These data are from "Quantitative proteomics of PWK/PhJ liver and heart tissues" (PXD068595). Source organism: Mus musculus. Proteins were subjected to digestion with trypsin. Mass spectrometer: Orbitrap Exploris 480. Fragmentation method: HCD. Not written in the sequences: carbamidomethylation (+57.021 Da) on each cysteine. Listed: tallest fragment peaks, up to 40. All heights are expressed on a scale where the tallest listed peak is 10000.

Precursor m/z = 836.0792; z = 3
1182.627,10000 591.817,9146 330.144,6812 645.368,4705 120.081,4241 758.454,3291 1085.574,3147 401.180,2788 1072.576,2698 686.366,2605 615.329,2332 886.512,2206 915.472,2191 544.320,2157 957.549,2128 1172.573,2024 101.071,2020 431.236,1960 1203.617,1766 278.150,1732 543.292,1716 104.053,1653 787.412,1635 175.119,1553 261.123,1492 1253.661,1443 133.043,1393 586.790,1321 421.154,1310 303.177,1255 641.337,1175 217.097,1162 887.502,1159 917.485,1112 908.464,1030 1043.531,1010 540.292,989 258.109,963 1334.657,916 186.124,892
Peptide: ERVMVATQQEMMDAQLTLQQR
Posterior probability: 99%
Elemental formula: C102H176N32O35S3 | Calculated mass: 2505.2138 Da | Mass error: +0.8 ppm | Explained intensity: 45% | Protein: NADH dehydrogenase [ubiquinone] 1 beta subcomplex subunit 7 (Ndufb7, Q9CR61) | Location: 36-56 | Stretches of unproven order: E1-V5
Marked peaks:
101.07  immonium Q
104.05  immonium M
175.12  y1
258.11  int QE
303.18  y2
431.24  y3
544.32  y4
586.79  b10^2
615.33  b5
645.37  y5
686.37  b6
758.45  y6
787.41  b7
886.51  y7
915.47  b8
957.55  y8
1043.53  b9
1072.58  y9
1172.57  b10
1203.62  y10
1334.66  y11